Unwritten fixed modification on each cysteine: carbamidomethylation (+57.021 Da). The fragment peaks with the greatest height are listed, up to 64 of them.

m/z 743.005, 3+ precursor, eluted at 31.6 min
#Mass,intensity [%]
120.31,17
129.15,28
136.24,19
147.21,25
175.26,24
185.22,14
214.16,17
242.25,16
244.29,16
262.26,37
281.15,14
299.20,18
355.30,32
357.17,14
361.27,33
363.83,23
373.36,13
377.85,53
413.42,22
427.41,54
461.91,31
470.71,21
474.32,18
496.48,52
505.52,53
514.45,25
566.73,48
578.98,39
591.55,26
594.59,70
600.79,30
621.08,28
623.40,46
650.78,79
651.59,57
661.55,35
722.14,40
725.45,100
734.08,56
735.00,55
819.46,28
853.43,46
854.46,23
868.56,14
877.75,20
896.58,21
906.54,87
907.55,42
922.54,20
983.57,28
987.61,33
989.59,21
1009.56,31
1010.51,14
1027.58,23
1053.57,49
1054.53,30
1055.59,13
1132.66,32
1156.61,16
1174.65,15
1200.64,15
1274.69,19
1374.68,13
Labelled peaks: 147.21: y1, 262.26: y2, 361.27: y3, 474.32: y4, 819.46: y7, 906.54: y8, 1053.57: y9, 1200.64: y10, 600.79: y10^2, 1374.68: y12, 377.85: b7^2, 853.43: b8, 427.41: b8^2, 1027.58: b10, 514.45: b10^2, 1174.65: b11, 661.55: b12^2, 877.75: b16^2, 623.40: b17^3, 983.57: b18^2, 129.15: y1-18, 244.29: y2-18, 922.54: b9-18, 1009.56: b10-18, 505.52: b10-18^2, 1156.61: b11-18, 578.98: b11-18^2, 868.56: b16-18^2, 136.24: immonium Y, 907.55: y8 iso1, 1010.51: b10-18 iso1, 1054.53: y9 iso1
Candidate: GTHSHAYVSSFM[Oxidation]STDEIVDK
Estimated probability: 0.99
Mods: oxidation on M12; Bond coverage: 10 of 19

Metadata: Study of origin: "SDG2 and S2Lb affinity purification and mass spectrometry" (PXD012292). The sample comes from Arabidopsis thaliana. Sample conditions: material: seedlings; time: 10 days old. Enzyme: trypsin. Tandem mass spectra were obtained on Orbitrap Fusion. Expect fragment mass errors of up to 0.5 m/z.